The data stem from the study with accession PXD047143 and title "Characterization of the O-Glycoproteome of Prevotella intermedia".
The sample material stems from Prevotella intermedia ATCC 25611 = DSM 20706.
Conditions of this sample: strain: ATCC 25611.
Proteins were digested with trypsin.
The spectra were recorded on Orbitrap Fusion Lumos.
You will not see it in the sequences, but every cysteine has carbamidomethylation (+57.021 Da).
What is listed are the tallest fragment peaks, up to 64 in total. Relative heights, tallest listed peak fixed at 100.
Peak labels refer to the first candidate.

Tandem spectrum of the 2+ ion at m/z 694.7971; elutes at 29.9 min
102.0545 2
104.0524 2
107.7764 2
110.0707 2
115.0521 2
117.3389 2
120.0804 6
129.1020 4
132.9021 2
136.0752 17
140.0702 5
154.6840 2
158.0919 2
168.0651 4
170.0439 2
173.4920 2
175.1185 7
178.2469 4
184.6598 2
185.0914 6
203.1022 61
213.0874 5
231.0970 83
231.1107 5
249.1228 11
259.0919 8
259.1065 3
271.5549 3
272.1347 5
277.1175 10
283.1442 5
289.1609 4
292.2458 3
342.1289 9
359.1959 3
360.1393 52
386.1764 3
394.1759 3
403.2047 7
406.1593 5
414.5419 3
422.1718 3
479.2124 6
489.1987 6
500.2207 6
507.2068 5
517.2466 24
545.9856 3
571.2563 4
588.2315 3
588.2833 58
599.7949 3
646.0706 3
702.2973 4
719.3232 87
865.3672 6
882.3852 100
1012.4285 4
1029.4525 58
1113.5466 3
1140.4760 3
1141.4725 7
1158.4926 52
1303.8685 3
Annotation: imm(E) (102.0545), imm(M) (104.0524), imm(F) (120.0804), imm(Y) (136.0752), y1-NH3 (158.0919), y1 (175.1185), a2 (203.1022), b2-H2O (213.0874), b2 (231.0970), internal-EF-CO (249.1228), internal-EE (259.0919), internal-EF-H2O (259.1065), y2-NH3 (272.1347), internal-EF (277.1175), y2 (289.1609), b3-H2O (342.1289), b3 (360.1393), y3-NH3 (386.1764), y3 (403.2047), internal-EEF (406.1593), a4 (479.2124), b4-H2O (489.1987), y4-NH3 (500.2207), b4 (507.2068), y4 (517.2466), y5-NH3 (571.2563), y5 (588.2833), y6-NH3 (702.2973), y6 (719.3232), y7-NH3 (865.3672), y7 (882.3852), y8-NH3 (1012.4285), y8 (1029.4525), y9-H2O (1140.4760), y9-NH3 (1141.4725), y9 (1158.4926)
Top candidate: TEEFYMANNNR (almost certain, 99%)
Precursor error: -2.2 ppm
Share of listed intensity explained: 89%
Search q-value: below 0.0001
Neutral mass: 1387.580 Da